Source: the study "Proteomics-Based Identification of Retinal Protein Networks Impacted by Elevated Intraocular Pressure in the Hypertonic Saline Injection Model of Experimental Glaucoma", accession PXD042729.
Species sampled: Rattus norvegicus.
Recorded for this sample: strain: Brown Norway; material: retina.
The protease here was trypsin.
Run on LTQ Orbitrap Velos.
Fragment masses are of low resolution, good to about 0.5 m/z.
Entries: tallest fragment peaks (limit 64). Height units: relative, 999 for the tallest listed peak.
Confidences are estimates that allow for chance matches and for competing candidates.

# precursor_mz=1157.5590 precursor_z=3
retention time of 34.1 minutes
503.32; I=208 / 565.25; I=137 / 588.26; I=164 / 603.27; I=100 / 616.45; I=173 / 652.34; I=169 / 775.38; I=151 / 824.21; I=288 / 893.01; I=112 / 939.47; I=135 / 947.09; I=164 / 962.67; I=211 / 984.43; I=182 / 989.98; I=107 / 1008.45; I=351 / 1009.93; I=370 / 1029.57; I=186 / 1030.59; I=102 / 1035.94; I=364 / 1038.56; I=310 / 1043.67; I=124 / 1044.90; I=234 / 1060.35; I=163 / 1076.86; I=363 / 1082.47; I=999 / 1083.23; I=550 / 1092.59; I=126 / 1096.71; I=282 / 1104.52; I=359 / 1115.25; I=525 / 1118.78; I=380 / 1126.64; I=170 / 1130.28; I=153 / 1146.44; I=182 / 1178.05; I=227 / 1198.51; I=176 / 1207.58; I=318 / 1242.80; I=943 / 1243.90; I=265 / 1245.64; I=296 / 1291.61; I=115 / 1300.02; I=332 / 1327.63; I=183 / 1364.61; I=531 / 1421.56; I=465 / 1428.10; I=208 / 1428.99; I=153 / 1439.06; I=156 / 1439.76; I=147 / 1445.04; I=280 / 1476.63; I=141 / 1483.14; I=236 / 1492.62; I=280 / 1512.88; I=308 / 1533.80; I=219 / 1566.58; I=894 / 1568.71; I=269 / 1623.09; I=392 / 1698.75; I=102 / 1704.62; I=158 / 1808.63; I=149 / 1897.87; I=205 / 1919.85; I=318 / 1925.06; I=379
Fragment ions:
y5 565.25
y10 1146.44
y20++ 1104.52
y22++ 1242.80
y23++ 1300.02
y24++ 1364.61
y25++ 1428.10
y26++ 1492.62
y27++ 1566.58
y28++ 1623.09
y28+++ 1082.47
b5 616.45
b16++ 962.67
b10-H2O 1245.64
b12-H2O 1439.76
Ranked matches:
1. IIIFEQENFQ(+0.98)GHSHELSGPC(+57.02)PNLKETGMEK	35%
2. IIIFEQENFQGHSHELSGPC(+57.02)PN(+0.98)LKETGMEK	25%
3. IIIFEQEN(+0.98)FQGHSHELSGPC(+57.02)PNLKETGMEK	15%
Positional isomers that this scan does not fully resolve.